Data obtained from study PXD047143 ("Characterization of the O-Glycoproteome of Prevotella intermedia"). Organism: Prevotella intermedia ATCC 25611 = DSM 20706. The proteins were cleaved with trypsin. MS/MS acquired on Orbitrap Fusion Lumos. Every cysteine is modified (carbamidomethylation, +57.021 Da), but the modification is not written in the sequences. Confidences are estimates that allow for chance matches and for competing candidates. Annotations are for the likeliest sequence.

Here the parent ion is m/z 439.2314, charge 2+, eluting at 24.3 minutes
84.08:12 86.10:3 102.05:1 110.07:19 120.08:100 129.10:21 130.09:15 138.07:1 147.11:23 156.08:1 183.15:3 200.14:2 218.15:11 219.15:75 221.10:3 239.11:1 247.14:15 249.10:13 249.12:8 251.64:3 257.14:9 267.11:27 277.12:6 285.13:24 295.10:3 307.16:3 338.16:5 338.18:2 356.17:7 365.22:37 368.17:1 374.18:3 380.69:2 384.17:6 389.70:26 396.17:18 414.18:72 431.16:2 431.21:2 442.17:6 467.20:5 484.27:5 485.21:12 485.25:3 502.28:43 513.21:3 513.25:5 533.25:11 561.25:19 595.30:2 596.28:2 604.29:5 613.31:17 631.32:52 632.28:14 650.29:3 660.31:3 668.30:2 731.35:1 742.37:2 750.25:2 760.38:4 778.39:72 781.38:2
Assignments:
147.11  y(1)+ +K
218.15  y(2)+ +A
365.22  y(3)+ +F
502.28  y(4)+ +H
251.64  y(4)++
631.32  y(5)+ +E
778.39  y(6)+ +F
389.70  y(6)++
247.14  b(2)+ +VF
513.25  b(4)+ +EH
660.31  b(5)+ +F
731.35  b(6)+ +A
129.10  y(1)-H2O+
130.09  y(1)-NH3+
200.14  y(2)-H2O+
484.27  y(4)-H2O+
485.25  y(4)-NH3+
613.31  y(5)-H2O+
307.16  y(5)-H2O++
760.38  y(6)-H2O+
380.69  y(6)-H2O++
219.15  a(2)+
239.11  EH-CO internal
249.10  EH-H2O internal
249.12  FE-CO internal
257.14  HF-CO internal
267.11  EH internal
277.12  FE internal
285.13  HF internal
356.17  HFA internal
396.17  FEH-H2O internal
414.18  FEH internal
485.21  EHFA internal
561.25  FEHF internal
84.08  imm. K-NH3
102.05  imm. E
110.07  imm. H
120.08  imm. F
Proposed peptides:
#1 VFEHFAK	confident, 99%
Mods: none; Elemental formula: C43H60N10O10; Matched intensity: 89%; Cleavages seen: 6 of 6; Observed mass: 876.448 Da